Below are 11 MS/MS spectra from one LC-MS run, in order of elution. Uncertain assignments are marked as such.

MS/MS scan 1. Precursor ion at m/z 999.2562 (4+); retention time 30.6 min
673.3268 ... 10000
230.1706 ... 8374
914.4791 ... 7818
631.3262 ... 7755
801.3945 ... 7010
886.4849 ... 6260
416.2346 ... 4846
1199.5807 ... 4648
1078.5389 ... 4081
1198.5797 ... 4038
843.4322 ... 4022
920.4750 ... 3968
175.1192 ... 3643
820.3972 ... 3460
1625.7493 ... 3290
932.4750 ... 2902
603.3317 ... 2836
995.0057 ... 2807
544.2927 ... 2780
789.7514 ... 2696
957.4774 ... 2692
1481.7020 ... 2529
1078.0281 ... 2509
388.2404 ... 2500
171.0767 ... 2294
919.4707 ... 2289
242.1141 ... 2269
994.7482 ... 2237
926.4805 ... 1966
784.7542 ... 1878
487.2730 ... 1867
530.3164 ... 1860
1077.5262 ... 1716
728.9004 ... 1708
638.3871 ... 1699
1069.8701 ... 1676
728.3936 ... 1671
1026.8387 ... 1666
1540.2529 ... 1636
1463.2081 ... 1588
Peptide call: [+229.1629]-GEAGSP[+15.9949]GIP[+15.9949]GPK[+229.1629]GEDGK[+229.1629]DGSPGEP[+15.9949]GANGLP[+15.9949]GAAGER
Chance of being right: 35%
Matched peaks: 171.0767 [int(P[+15.9949]G)], 175.1192 [y1], 230.1706 [tag ion], 242.1141 [int(GSP)], 388.2404 [a2], 416.2346 [b2], 487.2730 [b3], 530.3164 [int(DGK[+229.1629])], 544.2927 [b4], 603.3317 [a5], 631.3262 [b5], 673.3268 [y7], 801.3945 [b7], 843.4322 [y9], 886.4849 [a8], 914.4791 [b8], 920.4750 [b15^2+], 957.4774 [y10], 994.7482 [precursor-H2O^4+], 995.0057 [precursor-NH3^4+], 1078.0281 [y21^2+], 1078.5389 [y21^2+ isotope], 1198.5797 [y13], 1199.5807 [y13 isotope], 1481.7020 [y16], 1625.7493 [y18]

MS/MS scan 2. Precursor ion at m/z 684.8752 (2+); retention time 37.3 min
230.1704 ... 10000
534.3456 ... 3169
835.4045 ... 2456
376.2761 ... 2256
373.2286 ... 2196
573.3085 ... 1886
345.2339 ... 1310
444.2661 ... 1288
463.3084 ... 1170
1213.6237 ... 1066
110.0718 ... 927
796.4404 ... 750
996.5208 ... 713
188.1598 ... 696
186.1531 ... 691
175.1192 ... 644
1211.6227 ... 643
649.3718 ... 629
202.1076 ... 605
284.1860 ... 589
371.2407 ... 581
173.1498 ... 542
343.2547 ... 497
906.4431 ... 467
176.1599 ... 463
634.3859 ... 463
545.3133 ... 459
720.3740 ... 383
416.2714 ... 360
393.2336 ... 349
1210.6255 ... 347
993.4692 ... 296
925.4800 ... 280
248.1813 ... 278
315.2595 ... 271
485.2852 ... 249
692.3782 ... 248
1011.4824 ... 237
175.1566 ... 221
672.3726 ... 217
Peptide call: [+229.1629]-E[+14.0157]AEFDASK[+229.1629]
Chance of being right: 90%
Mass error: +1.5 ppm | Backbone bonds with an ion: 7 of 7 | Source protein: Myosin light chain 3 (Myl3, P09542)
Matched peaks: 230.1704 [tag ion], 345.2339 [a1], 373.2286 [b1], 376.2761 [y1], 416.2714 [a2], 444.2661 [b2], 463.3084 [y2], 534.3456 [y3], 545.3133 [a3], 573.3085 [b3], 649.3718 [y4], 692.3782 [a4], 720.3740 [b4], 796.4404 [y5], 835.4045 [b5], 906.4431 [b6], 925.4800 [y6], 993.4692 [b7], 996.5208 [y7]

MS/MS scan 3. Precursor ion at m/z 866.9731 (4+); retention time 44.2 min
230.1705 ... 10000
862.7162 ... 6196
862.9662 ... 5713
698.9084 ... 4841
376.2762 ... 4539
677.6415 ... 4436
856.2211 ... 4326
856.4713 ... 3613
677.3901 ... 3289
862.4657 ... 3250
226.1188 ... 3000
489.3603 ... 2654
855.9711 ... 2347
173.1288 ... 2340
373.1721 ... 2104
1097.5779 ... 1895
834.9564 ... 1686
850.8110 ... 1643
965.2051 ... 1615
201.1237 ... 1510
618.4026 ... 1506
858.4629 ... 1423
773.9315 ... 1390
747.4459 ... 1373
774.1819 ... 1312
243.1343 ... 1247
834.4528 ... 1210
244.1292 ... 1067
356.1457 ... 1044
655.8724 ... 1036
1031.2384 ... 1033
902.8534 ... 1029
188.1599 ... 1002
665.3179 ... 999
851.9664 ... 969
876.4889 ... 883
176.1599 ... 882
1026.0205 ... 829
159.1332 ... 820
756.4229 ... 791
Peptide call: no confident match

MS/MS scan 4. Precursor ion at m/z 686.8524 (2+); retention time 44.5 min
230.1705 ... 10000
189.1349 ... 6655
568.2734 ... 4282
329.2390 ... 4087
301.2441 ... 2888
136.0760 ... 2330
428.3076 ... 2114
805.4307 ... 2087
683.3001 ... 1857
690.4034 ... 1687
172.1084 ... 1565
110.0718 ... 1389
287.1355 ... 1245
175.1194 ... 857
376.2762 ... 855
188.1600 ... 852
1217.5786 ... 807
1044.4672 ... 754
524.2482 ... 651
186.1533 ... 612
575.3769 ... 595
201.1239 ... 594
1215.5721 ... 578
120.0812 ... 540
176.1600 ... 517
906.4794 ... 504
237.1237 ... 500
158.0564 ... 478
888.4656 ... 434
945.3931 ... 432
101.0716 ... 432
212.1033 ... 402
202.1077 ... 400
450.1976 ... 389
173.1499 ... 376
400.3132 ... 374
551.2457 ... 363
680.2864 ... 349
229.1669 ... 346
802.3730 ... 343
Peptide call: [+229.1629]-VVFDDTYDR[+14.0157]
Chance of being right: 85%
Not ruled out: [+229.1629]-VVFDDTYD[+14.0157]R (5%)
Mass error: +2.1 ppm | Backbone bonds with an ion: 7 of 8 | Source protein: Carbonic anhydrase 3 (Ca3, P16015)
Matched peaks, taking the likeliest candidate: 120.0812 [imm. F], 136.0760 [imm. Y], 172.1084 [y1-NH3], 189.1349 [y1], 230.1705 [tag ion], 287.1355 [y2-NH3], 301.2441 [a1], 329.2390 [b1], 400.3132 [a2], 428.3076 [b2], 450.1976 [y3-NH3], 551.2457 [y4-NH3], 568.2734 [y4], 575.3769 [b3], 683.3001 [y5], 690.4034 [b4], 805.4307 [b5], 888.4656 [b6-H2O], 906.4794 [b6], 945.3931 [y7], 1044.4672 [y8]

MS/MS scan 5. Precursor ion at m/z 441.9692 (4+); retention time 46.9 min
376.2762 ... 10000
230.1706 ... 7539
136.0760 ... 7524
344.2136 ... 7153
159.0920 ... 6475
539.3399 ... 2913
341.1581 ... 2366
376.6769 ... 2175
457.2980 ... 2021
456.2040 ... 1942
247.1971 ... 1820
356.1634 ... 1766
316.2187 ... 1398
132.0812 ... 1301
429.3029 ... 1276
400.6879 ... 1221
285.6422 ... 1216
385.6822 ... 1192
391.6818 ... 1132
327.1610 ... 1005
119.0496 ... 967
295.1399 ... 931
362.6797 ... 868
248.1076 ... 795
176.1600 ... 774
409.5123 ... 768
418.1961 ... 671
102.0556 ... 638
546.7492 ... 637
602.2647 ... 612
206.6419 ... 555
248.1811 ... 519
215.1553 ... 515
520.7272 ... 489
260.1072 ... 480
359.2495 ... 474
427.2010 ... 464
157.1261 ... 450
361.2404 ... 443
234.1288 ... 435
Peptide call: [+229.1629]-NISEAEEWYK[+229.1629], carrying a calcium ion in place of two protons (+37.947 Da) at an undetermined site
Chance of being right: 90%
Source protein: Desmin (Des, P31001)
Matched peaks: 102.0556 [imm. E], 136.0760 [imm. Y], 159.0920 [imm. W], 230.1706 [tag ion], 316.2187 [a1], 344.2136 [b1], 359.2495 [y1-NH3], 376.2762 [y1], 429.3029 [a2], 457.2980 [b2], 539.3399 [y2], 546.7492 [y6^2+], 602.2647 [y7-H2O^2+]

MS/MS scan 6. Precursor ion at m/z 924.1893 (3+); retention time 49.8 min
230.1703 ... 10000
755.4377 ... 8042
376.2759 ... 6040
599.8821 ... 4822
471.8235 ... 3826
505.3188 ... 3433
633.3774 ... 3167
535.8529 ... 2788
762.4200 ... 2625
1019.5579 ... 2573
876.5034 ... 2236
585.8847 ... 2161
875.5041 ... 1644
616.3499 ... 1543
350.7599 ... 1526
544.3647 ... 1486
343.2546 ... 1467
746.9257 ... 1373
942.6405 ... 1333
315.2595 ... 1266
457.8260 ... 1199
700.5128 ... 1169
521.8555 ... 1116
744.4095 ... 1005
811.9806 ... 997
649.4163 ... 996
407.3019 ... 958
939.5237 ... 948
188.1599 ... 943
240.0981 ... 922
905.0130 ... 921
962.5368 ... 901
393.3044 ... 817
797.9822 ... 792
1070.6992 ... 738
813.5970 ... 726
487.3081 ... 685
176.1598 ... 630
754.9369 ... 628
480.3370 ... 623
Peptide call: [+229.1629]-IK[+229.1629]LEQQVD[-18.0106]DLEGSLEQEK[+229.1629]
Chance of being right: 45%
Not ruled out: [+229.1629]-IK[+229.1629]LEQQVDD[-18.0106]LEGSLEQEK[+229.1629] (45%)
Matched peaks, taking the likeliest candidate: 230.1703 [tag ion], 315.2595 [a1], 343.2546 [b1], 350.7599 [b2^2+], 376.2759 [y1], 407.3019 [b3^2+], 471.8235 [b4^2+], 487.3081 [y2-H2O], 505.3188 [y2], 535.8529 [b5^2+], 599.8821 [b6^2+], 616.3499 [y3-NH3], 633.3774 [y3], 649.4163 [b7^2+], 700.5128 [b2], 744.4095 [y4-H2O], 746.9257 [b9-NH3^2+], 755.4377 [b9^2+], 762.4200 [y4], 811.9806 [b10^2+], 813.5970 [b3], 875.5041 [y5], 876.5034 [b11^2+], 905.0130 [b12^2+], 939.5237 [b13-H2O^2+], 942.6405 [b4], 962.5368 [y6], 1019.5579 [y7], 1070.6992 [b5]

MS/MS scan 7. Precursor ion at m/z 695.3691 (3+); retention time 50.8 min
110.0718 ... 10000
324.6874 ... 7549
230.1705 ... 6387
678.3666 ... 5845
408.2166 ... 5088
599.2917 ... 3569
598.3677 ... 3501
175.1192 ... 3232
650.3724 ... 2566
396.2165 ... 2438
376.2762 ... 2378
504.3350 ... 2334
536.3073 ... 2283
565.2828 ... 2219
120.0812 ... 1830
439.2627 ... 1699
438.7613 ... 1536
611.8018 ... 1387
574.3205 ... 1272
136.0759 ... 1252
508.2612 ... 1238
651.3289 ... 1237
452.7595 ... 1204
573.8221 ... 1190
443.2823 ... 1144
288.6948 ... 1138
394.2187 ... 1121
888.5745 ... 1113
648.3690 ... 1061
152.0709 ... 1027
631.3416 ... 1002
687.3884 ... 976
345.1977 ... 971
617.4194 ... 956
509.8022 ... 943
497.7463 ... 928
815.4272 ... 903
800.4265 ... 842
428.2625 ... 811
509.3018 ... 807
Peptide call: no peptide assigned

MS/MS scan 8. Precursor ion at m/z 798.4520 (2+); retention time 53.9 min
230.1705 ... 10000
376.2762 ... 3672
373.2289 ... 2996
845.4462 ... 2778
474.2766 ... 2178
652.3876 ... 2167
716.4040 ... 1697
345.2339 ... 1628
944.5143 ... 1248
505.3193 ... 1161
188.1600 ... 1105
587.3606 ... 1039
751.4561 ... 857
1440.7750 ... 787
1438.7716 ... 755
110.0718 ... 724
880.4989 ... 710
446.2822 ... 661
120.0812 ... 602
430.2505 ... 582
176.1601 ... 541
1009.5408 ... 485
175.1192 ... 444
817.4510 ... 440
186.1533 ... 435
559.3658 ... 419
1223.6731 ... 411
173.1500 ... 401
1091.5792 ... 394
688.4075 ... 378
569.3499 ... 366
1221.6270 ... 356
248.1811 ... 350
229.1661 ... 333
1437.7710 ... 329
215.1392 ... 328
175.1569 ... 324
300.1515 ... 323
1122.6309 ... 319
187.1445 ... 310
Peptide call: [+229.1629]-E[+14.0157]TLEEVFEK[+229.1629]
Chance of being right: 90%
Mass error: +2.2 ppm | Backbone bonds with an ion: 8 of 8 | Source protein: Nucleolin (Ncl, P09405)
Matched peaks: 120.0812 [imm. F], 187.1445 [int(TL-CO)], 215.1392 [int(TL)], 230.1705 [tag ion], 345.2339 [a1], 373.2289 [b1], 376.2762 [y1], 446.2822 [a2], 474.2766 [b2], 505.3193 [y2], 559.3658 [a3], 569.3499 [b3-H2O], 587.3606 [b3], 652.3876 [y3], 688.4075 [a4], 716.4040 [b4], 751.4561 [y4], 817.4510 [a5], 845.4462 [b5], 880.4989 [y5], 944.5143 [b6], 1009.5408 [y6], 1091.5792 [b7], 1122.6309 [y7], 1223.6731 [y8]

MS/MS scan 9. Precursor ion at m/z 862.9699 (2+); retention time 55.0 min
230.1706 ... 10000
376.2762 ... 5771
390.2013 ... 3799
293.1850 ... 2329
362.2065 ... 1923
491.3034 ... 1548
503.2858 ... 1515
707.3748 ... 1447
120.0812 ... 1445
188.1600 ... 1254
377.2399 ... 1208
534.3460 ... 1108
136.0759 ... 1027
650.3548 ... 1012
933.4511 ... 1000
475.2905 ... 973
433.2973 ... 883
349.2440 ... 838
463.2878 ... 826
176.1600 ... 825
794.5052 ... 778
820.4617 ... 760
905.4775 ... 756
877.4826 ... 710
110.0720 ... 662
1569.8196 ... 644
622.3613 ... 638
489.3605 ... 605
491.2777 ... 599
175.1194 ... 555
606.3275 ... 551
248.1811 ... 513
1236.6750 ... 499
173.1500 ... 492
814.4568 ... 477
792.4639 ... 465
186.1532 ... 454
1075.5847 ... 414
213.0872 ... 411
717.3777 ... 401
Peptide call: [+229.1629]-C[+57.0215]LFGLGE[+14.0157]VDDK[+229.1629]
Chance of being right: 85%
Mass error: +1.9 ppm | Backbone bonds with an ion: 9 of 10 | Source protein: Kelch-like protein 41 (Klhl41, A2AUC9)
Matched peaks: 120.0812 [imm. F], 230.1706 [tag ion], 362.2065 [a1], 376.2762 [y1], 390.2013 [b1], 475.2905 [a2], 491.3034 [y2], 503.2858 [b2], 606.3275 [y3], 622.3613 [a3], 650.3548 [b3], 707.3748 [b4], 792.4639 [a5], 820.4617 [b5], 877.4826 [b6], 905.4775 [y6], 1075.5847 [y8]

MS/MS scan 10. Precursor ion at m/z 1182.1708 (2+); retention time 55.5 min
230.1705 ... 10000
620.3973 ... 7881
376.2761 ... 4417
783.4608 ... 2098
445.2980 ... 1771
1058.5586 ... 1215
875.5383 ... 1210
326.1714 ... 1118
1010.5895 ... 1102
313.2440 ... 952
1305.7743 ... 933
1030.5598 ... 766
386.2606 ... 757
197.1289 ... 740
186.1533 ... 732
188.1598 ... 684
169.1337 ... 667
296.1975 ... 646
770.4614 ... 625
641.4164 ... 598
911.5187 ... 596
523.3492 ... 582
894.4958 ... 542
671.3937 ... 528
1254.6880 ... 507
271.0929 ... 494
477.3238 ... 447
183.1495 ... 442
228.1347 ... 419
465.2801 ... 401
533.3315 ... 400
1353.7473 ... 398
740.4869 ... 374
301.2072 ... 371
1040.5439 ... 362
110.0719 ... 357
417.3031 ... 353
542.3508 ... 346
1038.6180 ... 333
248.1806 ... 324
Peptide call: [+229.1629]-STPLDSK[+100.0160]PVVVQYPFK[+229.1629]
Chance of being right: 85%
Mass error: +3.4 ppm | Backbone bonds with an ion: 8 of 15 | Source protein: Titin (Ttn, A2ASS6)
Matched peaks: 169.1337 [int(PV-CO)], 197.1289 [int(PV)], 228.1347 [int(VQ)], 230.1705 [tag ion], 296.1975 [int(PVV)], 326.1714 [int(K[+100.0160]P)], 376.2761 [y1], 523.3492 [y2], 620.3973 [y3], 783.4608 [y4], 894.4958 [y5-NH3], 911.5187 [y5], 1010.5895 [y6], 1030.5598 [a7], 1040.5439 [b7-H2O], 1058.5586 [b7], 1254.6880 [b9], 1305.7743 [y9], 1353.7473 [b10]

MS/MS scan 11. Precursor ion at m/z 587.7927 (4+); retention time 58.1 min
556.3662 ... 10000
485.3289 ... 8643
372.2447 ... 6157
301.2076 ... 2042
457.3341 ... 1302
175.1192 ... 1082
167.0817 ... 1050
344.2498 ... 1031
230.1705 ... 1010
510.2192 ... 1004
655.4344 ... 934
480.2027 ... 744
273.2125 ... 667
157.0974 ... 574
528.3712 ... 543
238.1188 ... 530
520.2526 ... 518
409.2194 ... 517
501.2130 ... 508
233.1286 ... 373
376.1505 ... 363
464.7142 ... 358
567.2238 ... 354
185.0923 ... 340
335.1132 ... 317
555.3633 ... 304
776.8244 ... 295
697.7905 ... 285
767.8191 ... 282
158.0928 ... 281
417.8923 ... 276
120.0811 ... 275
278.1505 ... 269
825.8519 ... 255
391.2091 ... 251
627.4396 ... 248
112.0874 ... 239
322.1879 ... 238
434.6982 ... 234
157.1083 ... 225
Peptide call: [+229.1629]-AAIAVPSAPYDITC[+57.0215]LESFR + a calcium ion in place of two protons (+37.947 Da) (site open)
Chance of being right: 40%
Matched peaks: 112.0874 [imm. R-NH3], 120.0811 [imm. F], 157.0974 [int(PS-CO)], 157.1083 [y1-H2O], 158.0928 [y1-NH3], 167.0817 [int(PS-H2O)], 175.1192 [y1], 185.0923 [int(PS)], 230.1705 [tag ion], 273.2125 [a1], 301.2076 [b1], 322.1879 [y2], 344.2498 [a2], 372.2447 [b2], 391.2091 [y3-H2O], 409.2194 [y3], 457.3341 [a3], 485.3289 [b3], 520.2526 [y4-H2O], 528.3712 [a4], 556.3662 [b4], 627.4396 [a5], 655.4344 [b5]

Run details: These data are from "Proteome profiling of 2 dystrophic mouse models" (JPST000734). The sample is from Mus musculus. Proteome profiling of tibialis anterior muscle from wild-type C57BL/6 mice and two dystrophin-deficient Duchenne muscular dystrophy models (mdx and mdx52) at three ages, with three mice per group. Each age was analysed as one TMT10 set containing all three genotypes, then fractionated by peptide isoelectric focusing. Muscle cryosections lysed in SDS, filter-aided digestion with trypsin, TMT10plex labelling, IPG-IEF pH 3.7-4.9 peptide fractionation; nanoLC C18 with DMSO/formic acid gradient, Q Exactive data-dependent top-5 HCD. Conditions of this sample: strain: C57BL/6 background; material: tibialis anterior muscle; health: mixed: healthy and Duchenne muscular dystrophy models; time: 16 weeks of age; multiplexed genotypes: wild type, mdx, mdx52 (3 mice each); fraction: IEF fraction 39. The protein sample was treated with trypsin for digestion. Measured on Q Exactive (HCD).